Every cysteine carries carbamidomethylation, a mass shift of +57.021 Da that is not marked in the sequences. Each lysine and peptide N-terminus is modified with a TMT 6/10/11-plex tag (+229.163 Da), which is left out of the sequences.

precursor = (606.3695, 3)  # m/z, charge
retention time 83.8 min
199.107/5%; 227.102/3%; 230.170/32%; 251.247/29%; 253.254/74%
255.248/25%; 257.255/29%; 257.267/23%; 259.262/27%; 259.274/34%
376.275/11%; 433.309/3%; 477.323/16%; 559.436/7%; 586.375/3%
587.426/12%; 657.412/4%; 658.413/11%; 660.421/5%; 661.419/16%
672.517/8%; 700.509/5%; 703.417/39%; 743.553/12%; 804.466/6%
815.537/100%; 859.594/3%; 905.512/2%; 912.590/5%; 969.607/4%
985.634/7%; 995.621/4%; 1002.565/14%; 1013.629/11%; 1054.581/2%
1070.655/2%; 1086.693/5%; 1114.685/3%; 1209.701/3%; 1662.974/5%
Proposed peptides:
#1 KLDPTTPETK - 99%
PTMs: only the fixed ones | Chemical formula: C73[13C]12H144N15[15N]3O24 | Calculated mass: 1816.0914 Da | Precursor mass error: -2.6 ppm | Backbone bonds with an ion: 8 of 9 | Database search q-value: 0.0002 | Protein match: Elongation factor 1-gamma (MGAL_10B038562, A0A8B6FH66) | Location: 388-397 | Species: Mytilus galloprovincialis | Neutral mass: 1816.087 Da | Residues the ladder does not order: P7-E8
Peaks accounted for:
199.107/5% = unknown; 227.102/3% = unknown; 230.170/32% = cleaved tag; 251.247/29% = unknown; 253.254/74% = unknown
255.248/25% = unknown; 257.255/29% = unknown; 257.267/23% = unknown; 259.262/27% = unknown; 259.274/34% = unknown
376.275/11% = y(1); 433.309/3% = unknown; 477.323/16% = y(2); 559.436/7% = a(1); 586.375/3% = unknown
587.426/12% = b(1); 657.412/4% = unknown; 658.413/11% = unknown; 660.421/5% = unknown; 661.419/16% = unknown
672.517/8% = a(2); 700.509/5% = b(2); 703.417/39% = y(4); 743.553/12% = unknown; 804.466/6% = y(5)
815.537/100% = b(3); 859.594/3% = unknown; 905.512/2% = y(6); 912.590/5% = b(4); 969.607/4% = unknown
985.634/7% = unknown; 995.621/4% = b(5)-H2O; 1002.565/14% = y(7); 1013.629/11% = b(5); 1054.581/2% = unknown
1070.655/2% = unknown; 1086.693/5% = a(6); 1114.685/3% = b(6); 1209.701/3% = unknown; 1662.974/5% = unknown

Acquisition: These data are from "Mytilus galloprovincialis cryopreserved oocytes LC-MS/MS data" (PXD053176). This sample is of Mytilus galloprovincialis origin. Sample details: material: oocytes; multiplexed conditions: seawater control, DMSO 1.5 M, ethylene glycol 1.5 M, each cryoprotectant with flash freezing or monitored slow freezing; fraction: 5. Digestion enzyme: trypsin. Instrument of acquisition: LTQ Orbitrap Elite.